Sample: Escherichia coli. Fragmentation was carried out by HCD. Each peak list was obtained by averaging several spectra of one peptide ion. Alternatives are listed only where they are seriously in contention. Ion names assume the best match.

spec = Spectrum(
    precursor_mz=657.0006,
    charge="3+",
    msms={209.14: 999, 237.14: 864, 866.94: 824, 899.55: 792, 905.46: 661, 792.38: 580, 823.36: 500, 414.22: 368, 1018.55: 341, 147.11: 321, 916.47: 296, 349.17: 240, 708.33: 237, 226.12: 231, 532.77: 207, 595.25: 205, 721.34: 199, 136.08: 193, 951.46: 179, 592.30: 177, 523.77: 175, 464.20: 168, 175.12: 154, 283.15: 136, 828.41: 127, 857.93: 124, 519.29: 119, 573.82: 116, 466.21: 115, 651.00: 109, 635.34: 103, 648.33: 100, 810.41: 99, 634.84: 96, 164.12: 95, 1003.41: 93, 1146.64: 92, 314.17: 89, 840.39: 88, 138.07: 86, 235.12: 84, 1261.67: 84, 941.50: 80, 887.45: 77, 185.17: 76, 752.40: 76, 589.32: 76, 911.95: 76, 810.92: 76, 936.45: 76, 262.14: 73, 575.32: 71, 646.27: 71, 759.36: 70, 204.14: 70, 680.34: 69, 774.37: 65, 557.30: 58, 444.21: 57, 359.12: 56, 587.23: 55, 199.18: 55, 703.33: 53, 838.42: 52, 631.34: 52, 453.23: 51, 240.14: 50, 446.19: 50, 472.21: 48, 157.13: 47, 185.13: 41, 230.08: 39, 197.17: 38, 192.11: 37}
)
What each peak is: 147.11 y1+ +K, 262.14 y2+ +D, 349.17 y3+ +S, 464.20 y4+ +D, 592.30 y5+ +K, 721.34 y6+ +E, 792.38 y7+ +A, 905.46 y8+ +L, 453.23 y8++, 1018.55 y9+ +L, 1146.64 y10+ +K, 573.82 y10++, 1261.67 y11+ +D, 631.34 y11++, 752.40 y13++ +EL, 838.42 y15++ +GD, 866.94 y16++ +G, 916.47 y17++ +V, 237.14 b2+ +HV, 466.21 b5+ +GGD, 595.25 b6+ +E, 708.33 b7+ +L, 823.36 b8+ +D, 951.46 b9+ +K, 532.77 b10++ +L, 589.32 b11++ +L, 810.92 b15++, 911.95 b17++ +SD, 446.19 y4-H2O+, 703.33 y6-H2O+, 774.37 y7-H2O+, 887.45 y8-H2O+, 857.93 y16-H2O++, 523.77 b10-H2O++, 209.14 a2+, 680.34 a7+, 651.00 precursor-H2O+++, 157.13 internal-LA-CO, 185.13 internal-LA, 230.08 internal-GGD, 314.17 internal-LAE, 359.12 internal-GGDE, 444.21 internal-AEKD
Potential peptides:
1) HVGGDELDKLLAEKDSDK (high, 99%)
PTMs: none
Calculated monoisotopic mass: 1967.9800 Da
Residues the ladder does not order: G4-D5